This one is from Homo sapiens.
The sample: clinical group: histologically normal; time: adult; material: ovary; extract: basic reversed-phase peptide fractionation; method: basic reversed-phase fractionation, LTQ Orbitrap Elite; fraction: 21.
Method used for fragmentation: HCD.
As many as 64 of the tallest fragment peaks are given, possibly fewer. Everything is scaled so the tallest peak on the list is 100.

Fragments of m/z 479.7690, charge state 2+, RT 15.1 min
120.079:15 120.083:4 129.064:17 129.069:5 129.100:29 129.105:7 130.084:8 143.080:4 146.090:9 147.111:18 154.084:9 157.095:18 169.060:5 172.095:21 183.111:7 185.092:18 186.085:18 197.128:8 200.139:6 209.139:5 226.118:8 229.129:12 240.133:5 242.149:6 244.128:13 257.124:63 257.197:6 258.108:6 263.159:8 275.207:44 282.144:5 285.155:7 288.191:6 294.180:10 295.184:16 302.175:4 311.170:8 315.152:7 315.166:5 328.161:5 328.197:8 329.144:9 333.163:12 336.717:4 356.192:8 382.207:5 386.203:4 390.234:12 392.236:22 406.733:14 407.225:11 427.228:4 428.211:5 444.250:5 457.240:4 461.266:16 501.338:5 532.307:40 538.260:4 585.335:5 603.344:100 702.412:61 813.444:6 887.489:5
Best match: AGQVAAAN[Deamidated]KK
Confidence: 99%
Could also be: none close
Mods: deamidation on N8
Formula: C40H71N13O14
Error: -0.9 ppm
Share of listed intensity explained: 65%
Protein's organism: Homo sapiens
Neutral mass: 957.523 Da
Interpreted peaks: 129.064 b2, 129.100 y1-H2O, 130.084 y1-NH3, 143.080 AA internal, 147.111 y1, 186.085 GQ internal, 229.129 a3, 242.149 VAA internal, 244.128 N[Deamidated]K internal, 257.124 b3, 257.197 y2-H2O, 258.108 AAN[Deamidated] internal, 275.207 y2, 285.155 GQV internal, 302.175 y6++, 315.166 AN[Deamidated]K internal, 328.197 a4, 329.144 AAAN[Deamidated] internal, 356.192 b4, 386.203 AAN[Deamidated]K internal, 390.234 y3, 407.225 y8-NH3++, 427.228 b5, 444.250 y9++, 461.266 y4, 532.307 y5, 603.344 y6, 702.412 y7, 813.444 y8-NH3, 887.489 y9